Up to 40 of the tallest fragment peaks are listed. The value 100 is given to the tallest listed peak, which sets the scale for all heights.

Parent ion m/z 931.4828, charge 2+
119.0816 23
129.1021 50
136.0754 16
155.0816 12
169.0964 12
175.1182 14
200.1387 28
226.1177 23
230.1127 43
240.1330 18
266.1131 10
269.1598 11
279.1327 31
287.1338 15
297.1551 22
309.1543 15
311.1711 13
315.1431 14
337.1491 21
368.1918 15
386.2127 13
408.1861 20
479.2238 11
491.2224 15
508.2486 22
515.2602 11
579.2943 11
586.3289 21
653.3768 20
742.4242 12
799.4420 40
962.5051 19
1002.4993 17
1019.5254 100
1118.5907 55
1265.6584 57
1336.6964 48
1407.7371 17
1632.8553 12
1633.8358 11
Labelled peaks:
y3 +RPN: 386.2127
y5 +TV: 586.3289
y7 +GV: 742.4242
y8 +G: 799.4420
y9 +Y: 962.5051
y10 +G: 1019.5254
y11 +V: 1118.5907
y12 +F: 1265.6584
y13 +A: 1336.6964
y14 +A: 1407.7371
b2 +TQ: 230.1127
b3 +G: 287.1338
b17: 1632.8553
y10-NH3: 1002.4993
b6-H2O: 508.2486
b7-H2O: 579.2943
internal GP: 155.0816
internal PA: 169.0964
internal GPA: 226.1177
internal PAA: 240.1330
internal GPAA: 297.1551
internal PAAA: 311.1711
Imm-Y: 136.0754
Proposed peptide: TQGPAAAFVGYGGVTVRPN
Confidence in the match: 99%
Bond coverage: 13 of 18; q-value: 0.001; Peptide ends: one end was not made by the enzyme; Order not fixed by the main ion series: T1-Q2, P4-A5, G13-V14, T15-V16, P18-N19

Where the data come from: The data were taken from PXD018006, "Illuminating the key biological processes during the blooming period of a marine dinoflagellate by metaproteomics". The sample is from Prorocentrum donghaiense. Recorded for this sample: material: cells (field phytoplankton); setting: coastal sea, dinoflagellate bloom area; extract: tryptic peptides, high-pH reversed-phase fraction. Digestion was done with trypsin. Instrument used: Q Exactive HF. Fragmentation used: HCD.